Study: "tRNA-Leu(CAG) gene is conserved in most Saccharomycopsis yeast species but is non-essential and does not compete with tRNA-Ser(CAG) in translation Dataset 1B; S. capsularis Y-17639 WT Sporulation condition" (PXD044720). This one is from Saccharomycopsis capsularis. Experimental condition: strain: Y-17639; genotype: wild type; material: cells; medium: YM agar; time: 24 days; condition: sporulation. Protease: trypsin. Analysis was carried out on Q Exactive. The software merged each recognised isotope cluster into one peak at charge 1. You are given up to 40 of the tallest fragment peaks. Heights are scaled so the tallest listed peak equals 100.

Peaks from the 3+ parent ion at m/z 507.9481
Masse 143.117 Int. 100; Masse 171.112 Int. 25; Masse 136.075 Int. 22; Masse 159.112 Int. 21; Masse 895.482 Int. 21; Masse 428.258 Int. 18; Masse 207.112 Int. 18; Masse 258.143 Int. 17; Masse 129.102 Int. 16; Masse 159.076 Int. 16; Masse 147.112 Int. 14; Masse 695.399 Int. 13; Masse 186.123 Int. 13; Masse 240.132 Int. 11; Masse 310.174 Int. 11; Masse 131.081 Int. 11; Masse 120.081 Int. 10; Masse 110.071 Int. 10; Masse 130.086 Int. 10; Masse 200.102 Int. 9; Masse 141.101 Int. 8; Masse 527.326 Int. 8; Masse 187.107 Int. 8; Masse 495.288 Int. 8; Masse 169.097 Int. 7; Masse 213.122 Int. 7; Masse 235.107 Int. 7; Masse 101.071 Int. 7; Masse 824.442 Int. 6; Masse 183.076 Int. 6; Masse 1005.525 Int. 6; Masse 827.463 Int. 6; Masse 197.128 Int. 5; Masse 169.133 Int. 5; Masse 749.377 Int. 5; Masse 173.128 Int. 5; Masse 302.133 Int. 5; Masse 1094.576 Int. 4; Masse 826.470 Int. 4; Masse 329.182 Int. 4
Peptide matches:
1. GLSAVAQAESLK[Carbamidomethyl]YK, probability 90%
Modified residues: carbamidomethylation on K12 | Formula: C67H112N18O22 | Calculated mass: 1520.8199 Da | Mass error: +1.7 ppm | Matched intensity: 65% | Cleavages seen: 10 of 13 | Protein match: Small ribosomal subunit protein uS3 (DASC09_042380, A0AAV5QRY9) | Location: 95-108
Identified fragments:
| m/z | ion |
|---|---|
| 101.071 | imm(Q) |
| 129.102 | y1-H2O |
| 130.086 | y1-NH3 |
| 131.081 | internal SA-CO |
| 136.075 | imm(Y) |
| 143.117 | a2 |
| 147.112 | y1 |
| 159.076 | internal SA |
| 171.112 | b2 |
| 200.102 | internal AQ |
| 240.132 | b3-H2O |
| 258.143 | b3 |
| 310.174 | y2 |
| 329.182 | b4 |
| 495.288 | y3 |
| 695.399 | y5 |
| 824.442 | y6 |
| 895.482 | y7 |
| 1005.525 | y8-H2O |
| 1094.576 | y9 |